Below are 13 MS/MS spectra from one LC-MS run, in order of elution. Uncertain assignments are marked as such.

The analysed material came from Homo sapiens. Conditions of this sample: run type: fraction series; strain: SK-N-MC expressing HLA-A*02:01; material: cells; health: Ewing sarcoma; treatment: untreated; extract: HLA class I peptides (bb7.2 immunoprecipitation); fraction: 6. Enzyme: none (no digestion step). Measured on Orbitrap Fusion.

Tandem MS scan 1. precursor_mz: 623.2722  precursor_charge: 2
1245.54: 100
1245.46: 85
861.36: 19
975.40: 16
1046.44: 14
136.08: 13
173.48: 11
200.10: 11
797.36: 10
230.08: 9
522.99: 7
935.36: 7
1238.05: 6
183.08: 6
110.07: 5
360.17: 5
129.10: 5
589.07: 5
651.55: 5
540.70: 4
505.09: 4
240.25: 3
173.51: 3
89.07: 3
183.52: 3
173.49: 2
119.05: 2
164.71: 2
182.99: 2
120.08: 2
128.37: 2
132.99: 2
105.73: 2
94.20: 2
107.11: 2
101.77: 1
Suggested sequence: AQANPM[+15.9949]EQGHF
Chance of being right: 90%
Other contenders: none
Formula: C52H76N16O18S
Precursor mass error: +4.4 ppm
Matched intensity: 50%
Bonds covered: 4 of 10
Species: Homo sapiens
Measured neutral mass: 1244.530 Da
Fragment matches:
1245.54: 100 = precursor+
1245.46: 85 = ?
861.36: 19 = y(7)+
975.40: 16 = y(8)+
1046.44: 14 = y(9)+
136.08: 13 = ?
173.48: 11 = ?
200.10: 11 = b(2)+
797.36: 10 = y(7)-CH4SO+
230.08: 9 = ?
522.99: 7 = ?
935.36: 7 = ?
1238.05: 6 = ?
183.08: 6 = b(2)-NH3+
110.07: 5 = imm. H
360.17: 5 = y(3)+
129.10: 5 = ?
589.07: 5 = ?
651.55: 5 = ?
540.70: 4 = ?
505.09: 4 = ?
240.25: 3 = ?
173.51: 3 = ?
89.07: 3 = ?
183.52: 3 = ?
173.49: 2 = ?
119.05: 2 = ?
164.71: 2 = ?
182.99: 2 = ?
120.08: 2 = imm. F
128.37: 2 = ?
132.99: 2 = ?
105.73: 2 = ?
94.20: 2 = ?
107.11: 2 = ?
101.77: 1 = ?

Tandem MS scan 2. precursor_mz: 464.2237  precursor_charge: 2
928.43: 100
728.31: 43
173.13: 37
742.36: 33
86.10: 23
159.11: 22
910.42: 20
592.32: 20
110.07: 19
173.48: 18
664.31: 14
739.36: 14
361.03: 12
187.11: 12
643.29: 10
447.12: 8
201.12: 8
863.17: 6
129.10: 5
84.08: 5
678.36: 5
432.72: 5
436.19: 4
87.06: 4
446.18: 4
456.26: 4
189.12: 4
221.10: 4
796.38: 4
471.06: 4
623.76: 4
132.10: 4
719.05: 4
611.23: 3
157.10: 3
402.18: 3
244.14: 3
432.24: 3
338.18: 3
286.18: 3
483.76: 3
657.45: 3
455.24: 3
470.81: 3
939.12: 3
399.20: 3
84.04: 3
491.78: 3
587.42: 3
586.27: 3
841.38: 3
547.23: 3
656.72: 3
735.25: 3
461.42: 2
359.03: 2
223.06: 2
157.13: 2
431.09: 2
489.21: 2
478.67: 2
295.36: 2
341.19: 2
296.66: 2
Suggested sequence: unassigned
Measured neutral mass: 926.433 Da

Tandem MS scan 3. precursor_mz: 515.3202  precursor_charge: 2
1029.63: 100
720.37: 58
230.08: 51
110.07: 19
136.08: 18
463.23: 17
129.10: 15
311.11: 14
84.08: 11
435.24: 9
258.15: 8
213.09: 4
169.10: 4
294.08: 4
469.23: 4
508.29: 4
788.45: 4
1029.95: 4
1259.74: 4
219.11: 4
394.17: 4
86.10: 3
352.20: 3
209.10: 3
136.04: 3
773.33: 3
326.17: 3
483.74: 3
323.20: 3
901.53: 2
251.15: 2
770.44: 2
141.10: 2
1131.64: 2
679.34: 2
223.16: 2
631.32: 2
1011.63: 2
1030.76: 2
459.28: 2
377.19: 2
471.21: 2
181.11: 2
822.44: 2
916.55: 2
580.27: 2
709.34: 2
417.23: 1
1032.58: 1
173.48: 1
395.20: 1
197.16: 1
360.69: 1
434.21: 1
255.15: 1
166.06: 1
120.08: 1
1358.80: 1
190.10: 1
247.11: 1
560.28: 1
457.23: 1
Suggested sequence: none found
Measured neutral mass: 1028.626 Da
Some peaks fit a peptide that may have been co-isolated: YM[+15.9949]PDLHPAA [z=2] - y(3)+ (258.15) | b(2)+ (311.11) | y(4)+ (395.20) | y(5)+ (508.29) | y(7)+ (720.37) | b(6)+ (773.33)

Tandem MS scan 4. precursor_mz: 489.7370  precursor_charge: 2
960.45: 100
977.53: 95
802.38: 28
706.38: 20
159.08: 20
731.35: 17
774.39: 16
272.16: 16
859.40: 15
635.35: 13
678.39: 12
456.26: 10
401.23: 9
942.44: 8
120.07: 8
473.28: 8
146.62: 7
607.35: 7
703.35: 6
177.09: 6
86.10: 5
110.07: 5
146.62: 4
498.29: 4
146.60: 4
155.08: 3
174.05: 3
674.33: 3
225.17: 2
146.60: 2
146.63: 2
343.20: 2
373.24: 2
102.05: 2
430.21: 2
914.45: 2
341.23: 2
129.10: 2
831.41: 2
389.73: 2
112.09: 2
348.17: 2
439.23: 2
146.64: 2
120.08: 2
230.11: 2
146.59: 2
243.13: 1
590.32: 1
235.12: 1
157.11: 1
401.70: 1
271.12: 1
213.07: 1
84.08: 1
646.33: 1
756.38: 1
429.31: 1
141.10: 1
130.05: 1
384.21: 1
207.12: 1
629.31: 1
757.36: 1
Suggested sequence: no peptide assigned
Measured neutral mass: 977.459 Da
Some peaks fit a peptide that may have been co-isolated: RMLPHAPGV [z=2] - y(3)+ (272.16) | y(4)+ (343.20) | b(3)+ (401.23) | b(4)+ (498.29) | b(5)+ (635.35) | b(6)+ (706.38)

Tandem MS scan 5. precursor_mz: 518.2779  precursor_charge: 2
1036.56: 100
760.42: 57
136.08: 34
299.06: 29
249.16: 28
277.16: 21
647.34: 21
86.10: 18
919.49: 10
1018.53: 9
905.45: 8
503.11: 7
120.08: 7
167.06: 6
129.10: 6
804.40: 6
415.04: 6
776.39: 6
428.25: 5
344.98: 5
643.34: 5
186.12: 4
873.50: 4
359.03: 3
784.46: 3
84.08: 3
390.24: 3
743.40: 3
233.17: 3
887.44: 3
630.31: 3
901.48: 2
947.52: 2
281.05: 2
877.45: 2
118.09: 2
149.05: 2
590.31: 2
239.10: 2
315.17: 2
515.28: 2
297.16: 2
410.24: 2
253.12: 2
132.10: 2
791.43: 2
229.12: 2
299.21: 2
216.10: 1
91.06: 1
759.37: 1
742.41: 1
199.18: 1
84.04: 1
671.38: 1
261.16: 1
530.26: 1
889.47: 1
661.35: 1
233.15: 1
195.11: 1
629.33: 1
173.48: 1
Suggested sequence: unidentified
Measured neutral mass: 1034.541 Da
Some peaks fit a peptide that may have been co-isolated: YLIGKESQV [z=2] - y(1)+ (118.09) | b(2)+ (277.16) | b(3)+ (390.24) | y(5)+ (590.31) | y(6)+ (647.34) | y(7)+ (760.42) | b(7)+ (791.43) | y(8)+ (873.50) | b(8)+ (919.49)

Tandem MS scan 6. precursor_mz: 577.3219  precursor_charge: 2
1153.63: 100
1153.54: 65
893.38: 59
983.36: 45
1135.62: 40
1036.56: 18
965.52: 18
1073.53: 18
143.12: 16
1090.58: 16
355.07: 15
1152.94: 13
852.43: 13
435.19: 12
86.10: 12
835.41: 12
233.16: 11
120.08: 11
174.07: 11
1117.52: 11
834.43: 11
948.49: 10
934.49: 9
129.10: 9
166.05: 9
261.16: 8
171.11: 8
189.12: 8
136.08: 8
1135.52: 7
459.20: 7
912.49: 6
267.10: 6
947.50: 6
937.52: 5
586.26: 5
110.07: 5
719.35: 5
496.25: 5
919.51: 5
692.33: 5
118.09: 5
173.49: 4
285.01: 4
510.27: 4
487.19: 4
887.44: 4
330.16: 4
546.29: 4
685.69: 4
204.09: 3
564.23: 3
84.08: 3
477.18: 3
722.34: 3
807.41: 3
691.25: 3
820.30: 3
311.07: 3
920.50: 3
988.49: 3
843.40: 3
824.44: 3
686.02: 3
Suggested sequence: QLDRPGQGIAV
Chance of being right: 90%
Other contenders: none
Formula: C49H84N16O16
Precursor mass error: +3.6 ppm
Matched intensity: 33%
Bonds covered: 4 of 10
Species: Homo sapiens
Measured neutral mass: 1152.629 Da
Fragment matches:
1153.63: 100 = precursor+
1153.54: 65 = ?
893.38: 59 = ?
983.36: 45 = ?
1135.62: 40 = ?
1036.56: 18 = b(10)+
965.52: 18 = b(9)+
1073.53: 18 = ?
143.12: 16 = ?
1090.58: 16 = ?
355.07: 15 = ?
1152.94: 13 = ?
852.43: 13 = b(8)+
435.19: 12 = ?
86.10: 12 = imm. L/I
835.41: 12 = b(8)-NH3+
233.16: 11 = ?
120.08: 11 = ?
174.07: 11 = ?
1117.52: 11 = ?
834.43: 11 = b(8)-H2O+
948.49: 10 = b(9)-NH3+
934.49: 9 = ?
129.10: 9 = ?
166.05: 9 = ?
261.16: 8 = ?
171.11: 8 = y(2)-H2O+
189.12: 8 = y(2)+
136.08: 8 = ?
1135.52: 7 = ?
459.20: 7 = ?
912.49: 6 = y(9)+
267.10: 6 = ?
947.50: 6 = b(9)-H2O+
937.52: 5 = a(9)+
586.26: 5 = ?
110.07: 5 = ?
719.35: 5 = ?
496.25: 5 = b(4)-NH3+
919.51: 5 = ?
692.33: 5 = ?
118.09: 5 = y(1)+
173.49: 4 = ?
285.01: 4 = ?
510.27: 4 = b(10)-NH3++
487.19: 4 = ?
887.44: 4 = ?
330.16: 4 = ?
546.29: 4 = ?
685.69: 4 = ?
204.09: 3 = ?
564.23: 3 = ?
84.08: 3 = ?
477.18: 3 = ?
722.34: 3 = ?
807.41: 3 = ?
691.25: 3 = ?
820.30: 3 = ?
311.07: 3 = ?
920.50: 3 = ?
988.49: 3 = ?
843.40: 3 = ?
824.44: 3 = a(8)+
686.02: 3 = ?

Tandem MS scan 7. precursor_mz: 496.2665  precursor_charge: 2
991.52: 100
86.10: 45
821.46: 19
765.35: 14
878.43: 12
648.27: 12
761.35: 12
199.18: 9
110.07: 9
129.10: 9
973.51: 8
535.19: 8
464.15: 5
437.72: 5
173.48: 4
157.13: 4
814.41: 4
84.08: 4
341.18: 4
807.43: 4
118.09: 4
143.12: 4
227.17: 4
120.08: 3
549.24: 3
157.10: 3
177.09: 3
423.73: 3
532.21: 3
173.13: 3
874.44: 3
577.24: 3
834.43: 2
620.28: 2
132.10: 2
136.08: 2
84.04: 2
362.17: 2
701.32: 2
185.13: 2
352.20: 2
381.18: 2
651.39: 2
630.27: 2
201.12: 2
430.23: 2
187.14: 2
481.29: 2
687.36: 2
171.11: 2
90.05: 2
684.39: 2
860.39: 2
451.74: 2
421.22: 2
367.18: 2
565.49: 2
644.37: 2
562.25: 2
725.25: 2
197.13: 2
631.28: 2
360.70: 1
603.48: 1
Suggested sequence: no confident match
Measured neutral mass: 990.518 Da

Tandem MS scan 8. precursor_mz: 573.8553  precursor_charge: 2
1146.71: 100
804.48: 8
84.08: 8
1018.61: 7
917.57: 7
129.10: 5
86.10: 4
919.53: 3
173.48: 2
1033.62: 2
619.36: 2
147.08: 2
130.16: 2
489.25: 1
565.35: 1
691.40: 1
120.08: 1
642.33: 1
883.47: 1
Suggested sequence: KLTLFRQLQ
Chance of being right: 90%
Other contenders: none
Formula: C53H91N15O13
Precursor mass error: +3.5 ppm
Matched intensity: 19%
Bonds covered: 4 of 8
Species: Homo sapiens
Measured neutral mass: 1145.696 Da
Fragment matches:
1146.71: 100 = ?
804.48: 8 = y(6)+
84.08: 8 = imm. K-NH3
1018.61: 7 = y(8)+
917.57: 7 = ?
129.10: 5 = ?
86.10: 4 = imm. L/I
919.53: 3 = ?
173.48: 2 = ?
1033.62: 2 = ?
619.36: 2 = ?
147.08: 2 = y(1)+
130.16: 2 = ?
489.25: 1 = ?
565.35: 1 = ?
691.40: 1 = y(5)+
120.08: 1 = imm. F
642.33: 1 = ?
883.47: 1 = ?

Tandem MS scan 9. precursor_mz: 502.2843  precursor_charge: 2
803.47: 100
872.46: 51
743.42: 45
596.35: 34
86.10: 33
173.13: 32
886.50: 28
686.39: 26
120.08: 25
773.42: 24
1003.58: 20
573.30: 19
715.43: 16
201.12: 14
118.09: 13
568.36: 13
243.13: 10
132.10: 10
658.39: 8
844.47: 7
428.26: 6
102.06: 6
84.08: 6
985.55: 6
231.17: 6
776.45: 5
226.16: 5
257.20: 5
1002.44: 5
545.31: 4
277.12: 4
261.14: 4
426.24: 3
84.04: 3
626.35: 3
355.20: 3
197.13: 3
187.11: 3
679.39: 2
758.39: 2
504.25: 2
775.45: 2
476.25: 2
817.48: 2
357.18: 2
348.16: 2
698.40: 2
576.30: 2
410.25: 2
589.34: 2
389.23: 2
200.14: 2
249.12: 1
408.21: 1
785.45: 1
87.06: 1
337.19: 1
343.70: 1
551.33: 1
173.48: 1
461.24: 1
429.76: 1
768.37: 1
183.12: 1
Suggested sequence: RALSPAFEL
Chance of being right: 85%
Other contenders: none
Formula: C46H74N12O13
Precursor mass error: +4.2 ppm
Matched intensity: 42%
Bonds covered: 4 of 8
Species: Homo sapiens
Measured neutral mass: 1002.554 Da
Fragment matches:
803.47: 100 = ?
872.46: 51 = b(8)+
743.42: 45 = b(7)+
596.35: 34 = b(6)+
86.10: 33 = imm. L/I
173.13: 32 = ?
886.50: 28 = ?
686.39: 26 = ?
120.08: 25 = imm. F
773.42: 24 = ?
1003.58: 20 = ?
573.30: 19 = ?
715.43: 16 = a(7)+
201.12: 14 = ?
118.09: 13 = ?
568.36: 13 = a(6)+
243.13: 10 = y(2)-H2O+
132.10: 10 = y(1)+
658.39: 8 = ?
844.47: 7 = a(8)+
428.26: 6 = b(4)+
102.06: 6 = imm. E
84.08: 6 = ?
985.55: 6 = ?
231.17: 6 = ?
776.45: 5 = ?
226.16: 5 = ?
257.20: 5 = ?
1002.44: 5 = ?
545.31: 4 = ?
277.12: 4 = ?
261.14: 4 = y(2)+
426.24: 3 = ?
84.04: 3 = imm. E-H2O
626.35: 3 = ?
355.20: 3 = ?
197.13: 3 = ?
187.11: 3 = ?
679.39: 2 = ?
758.39: 2 = ?
504.25: 2 = ?
775.45: 2 = ?
476.25: 2 = ?
817.48: 2 = ?
357.18: 2 = ?
348.16: 2 = int AFE
698.40: 2 = ?
576.30: 2 = y(5)+
410.25: 2 = b(4)-H2O+
589.34: 2 = ?
389.23: 2 = ?
200.14: 2 = ?
249.12: 1 = ?
408.21: 1 = y(3)+
785.45: 1 = ?
87.06: 1 = ?
337.19: 1 = ?
343.70: 1 = ?
551.33: 1 = ?
173.48: 1 = ?
461.24: 1 = y(4)-H2O+
429.76: 1 = ?
768.37: 1 = ?
183.12: 1 = ?

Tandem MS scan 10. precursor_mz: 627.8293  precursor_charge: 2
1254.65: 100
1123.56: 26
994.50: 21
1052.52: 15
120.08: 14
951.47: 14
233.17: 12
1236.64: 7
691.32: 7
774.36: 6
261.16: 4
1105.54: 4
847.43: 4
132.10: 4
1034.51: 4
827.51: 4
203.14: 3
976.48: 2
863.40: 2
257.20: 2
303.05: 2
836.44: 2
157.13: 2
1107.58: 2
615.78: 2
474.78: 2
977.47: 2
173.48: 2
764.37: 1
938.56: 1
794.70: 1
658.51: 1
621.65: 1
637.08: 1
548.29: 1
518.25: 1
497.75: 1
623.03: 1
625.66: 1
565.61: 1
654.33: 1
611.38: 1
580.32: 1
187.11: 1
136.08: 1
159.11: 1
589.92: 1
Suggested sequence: unknown
Measured neutral mass: 1253.644 Da

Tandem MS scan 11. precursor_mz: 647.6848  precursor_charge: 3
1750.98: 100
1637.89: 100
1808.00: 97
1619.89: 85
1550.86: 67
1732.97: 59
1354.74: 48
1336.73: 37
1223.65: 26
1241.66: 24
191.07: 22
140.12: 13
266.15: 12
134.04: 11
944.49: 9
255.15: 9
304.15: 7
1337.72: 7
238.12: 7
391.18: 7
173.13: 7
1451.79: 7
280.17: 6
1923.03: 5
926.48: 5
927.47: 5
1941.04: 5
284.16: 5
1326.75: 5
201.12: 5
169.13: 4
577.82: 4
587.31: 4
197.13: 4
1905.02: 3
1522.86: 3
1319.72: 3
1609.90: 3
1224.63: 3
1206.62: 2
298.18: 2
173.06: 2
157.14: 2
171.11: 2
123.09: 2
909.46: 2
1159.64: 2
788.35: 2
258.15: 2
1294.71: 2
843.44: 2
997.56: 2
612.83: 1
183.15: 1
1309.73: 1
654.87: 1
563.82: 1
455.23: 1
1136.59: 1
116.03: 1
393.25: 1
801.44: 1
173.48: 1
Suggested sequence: none found
Measured neutral mass: 1940.033 Da

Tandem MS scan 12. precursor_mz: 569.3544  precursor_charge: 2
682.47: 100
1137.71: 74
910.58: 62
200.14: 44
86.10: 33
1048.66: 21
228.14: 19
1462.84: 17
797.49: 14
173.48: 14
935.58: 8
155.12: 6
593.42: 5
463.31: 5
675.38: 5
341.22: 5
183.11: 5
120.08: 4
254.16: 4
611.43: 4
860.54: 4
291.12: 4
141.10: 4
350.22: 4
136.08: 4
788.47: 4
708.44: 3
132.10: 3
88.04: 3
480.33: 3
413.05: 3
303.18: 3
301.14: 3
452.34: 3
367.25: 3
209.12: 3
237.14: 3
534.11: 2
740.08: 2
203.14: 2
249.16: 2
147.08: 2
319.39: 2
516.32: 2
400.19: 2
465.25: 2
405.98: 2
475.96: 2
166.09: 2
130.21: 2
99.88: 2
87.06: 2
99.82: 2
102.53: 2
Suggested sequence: NILDPRLLLA
Chance of being right: 55%
Other contenders: NILDPRLLIA 35%
Measured neutral mass: 1136.694 Da
Fragment matches for the leading candidate:
682.47: 100 = y(6)+
1137.71: 74 = precursor+
910.58: 62 = y(8)+
200.14: 44 = a(2)+
86.10: 33 = imm. L/I
1048.66: 21 = b(9)+
228.14: 19 = b(2)+
1462.84: 17 = ?
797.49: 14 = y(7)+
173.48: 14 = ?
935.58: 8 = b(8)+
155.12: 6 = ?
593.42: 5 = int PRLLL
463.31: 5 = ?
675.38: 5 = ?
341.22: 5 = b(3)+
183.11: 5 = ?
120.08: 4 = ?
254.16: 4 = int PR
611.43: 4 = ?
860.54: 4 = ?
291.12: 4 = ?
141.10: 4 = ?
350.22: 4 = ?
136.08: 4 = ?
788.47: 4 = ?
708.44: 3 = ?
132.10: 3 = ?
88.04: 3 = imm. D
480.33: 3 = int PRLL
413.05: 3 = ?
303.18: 3 = ?
301.14: 3 = ?
452.34: 3 = ?
367.25: 3 = int PRL
209.12: 3 = ?
237.14: 3 = ?
534.11: 2 = ?
740.08: 2 = ?
203.14: 2 = y(2)+
249.16: 2 = ?
147.08: 2 = ?
319.39: 2 = ?
516.32: 2 = b(9)-NH3++
400.19: 2 = ?
465.25: 2 = ?
405.98: 2 = ?
475.96: 2 = ?
166.09: 2 = ?
130.21: 2 = ?
99.88: 2 = ?
87.06: 2 = a(1)+
99.82: 2 = ?
102.53: 2 = ?

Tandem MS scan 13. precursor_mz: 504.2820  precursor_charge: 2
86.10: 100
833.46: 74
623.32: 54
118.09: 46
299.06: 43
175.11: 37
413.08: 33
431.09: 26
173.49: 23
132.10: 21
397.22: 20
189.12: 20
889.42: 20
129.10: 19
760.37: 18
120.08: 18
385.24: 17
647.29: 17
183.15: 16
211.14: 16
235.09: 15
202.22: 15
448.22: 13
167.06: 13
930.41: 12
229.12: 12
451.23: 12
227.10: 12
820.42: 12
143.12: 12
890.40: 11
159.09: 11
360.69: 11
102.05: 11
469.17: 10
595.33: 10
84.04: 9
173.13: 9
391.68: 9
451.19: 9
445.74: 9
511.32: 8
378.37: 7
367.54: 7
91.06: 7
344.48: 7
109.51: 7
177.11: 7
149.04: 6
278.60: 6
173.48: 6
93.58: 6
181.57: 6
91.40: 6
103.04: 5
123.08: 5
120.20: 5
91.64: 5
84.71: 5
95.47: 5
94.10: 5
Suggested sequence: PLWPEPLGV
Chance of being right: 90%
Other contenders: none
Formula: C50H74N10O12
Precursor mass error: +0.7 ppm
Matched intensity: 42%
Bonds covered: 5 of 8
Species: Homo sapiens
Measured neutral mass: 1006.549 Da
Fragment matches:
86.10: 100 = imm. L/I
833.46: 74 = b(7)+
623.32: 54 = b(5)+
118.09: 46 = y(1)+
299.06: 43 = ?
175.11: 37 = y(2)+
413.08: 33 = ?
431.09: 26 = ?
173.49: 23 = ?
132.10: 21 = ?
397.22: 20 = b(3)+
189.12: 20 = ?
889.42: 20 = ?
129.10: 19 = ?
760.37: 18 = ?
120.08: 18 = ?
385.24: 17 = y(4)+
647.29: 17 = ?
183.15: 16 = a(2)+
211.14: 16 = b(2)+
235.09: 15 = ?
202.22: 15 = ?
448.22: 13 = ?
167.06: 13 = ?
930.41: 12 = ?
229.12: 12 = ?
451.23: 12 = ?
227.10: 12 = ?
820.42: 12 = ?
143.12: 12 = ?
890.40: 11 = ?
159.09: 11 = imm. W
360.69: 11 = ?
102.05: 11 = imm. E
469.17: 10 = ?
595.33: 10 = ?
84.04: 9 = imm. E-H2O
173.13: 9 = ?
391.68: 9 = ?
451.19: 9 = ?
445.74: 9 = ?
511.32: 8 = ?
378.37: 7 = ?
367.54: 7 = ?
91.06: 7 = ?
344.48: 7 = ?
109.51: 7 = ?
177.11: 7 = ?
149.04: 6 = ?
278.60: 6 = ?
173.48: 6 = ?
93.58: 6 = ?
181.57: 6 = ?
91.40: 6 = ?
103.04: 5 = ?
123.08: 5 = ?
120.20: 5 = ?
91.64: 5 = ?
84.71: 5 = ?
95.47: 5 = ?
94.10: 5 = ?